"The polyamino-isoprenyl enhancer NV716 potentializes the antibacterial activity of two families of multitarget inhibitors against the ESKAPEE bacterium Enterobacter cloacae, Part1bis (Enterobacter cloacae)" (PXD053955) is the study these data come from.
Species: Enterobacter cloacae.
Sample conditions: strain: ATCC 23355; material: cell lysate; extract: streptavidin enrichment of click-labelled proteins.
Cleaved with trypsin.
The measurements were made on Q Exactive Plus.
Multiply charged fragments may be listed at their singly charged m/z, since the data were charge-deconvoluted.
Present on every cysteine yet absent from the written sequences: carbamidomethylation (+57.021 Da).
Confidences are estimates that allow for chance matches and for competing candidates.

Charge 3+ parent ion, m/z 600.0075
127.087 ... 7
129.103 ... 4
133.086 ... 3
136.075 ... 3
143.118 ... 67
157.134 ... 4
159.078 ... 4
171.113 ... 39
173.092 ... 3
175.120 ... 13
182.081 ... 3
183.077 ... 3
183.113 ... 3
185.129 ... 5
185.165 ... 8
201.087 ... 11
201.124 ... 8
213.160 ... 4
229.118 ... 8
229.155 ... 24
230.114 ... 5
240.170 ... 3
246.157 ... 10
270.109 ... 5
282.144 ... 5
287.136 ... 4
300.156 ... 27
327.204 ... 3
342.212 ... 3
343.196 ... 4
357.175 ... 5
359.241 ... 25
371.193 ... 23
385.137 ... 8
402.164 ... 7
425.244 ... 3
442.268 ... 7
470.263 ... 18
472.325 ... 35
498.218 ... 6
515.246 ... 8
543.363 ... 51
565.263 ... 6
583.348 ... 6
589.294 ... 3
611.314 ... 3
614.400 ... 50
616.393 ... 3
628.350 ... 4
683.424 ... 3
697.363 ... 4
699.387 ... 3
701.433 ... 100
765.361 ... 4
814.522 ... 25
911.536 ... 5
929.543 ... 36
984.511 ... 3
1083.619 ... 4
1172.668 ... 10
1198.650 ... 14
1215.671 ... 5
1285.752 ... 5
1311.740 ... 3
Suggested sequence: unknown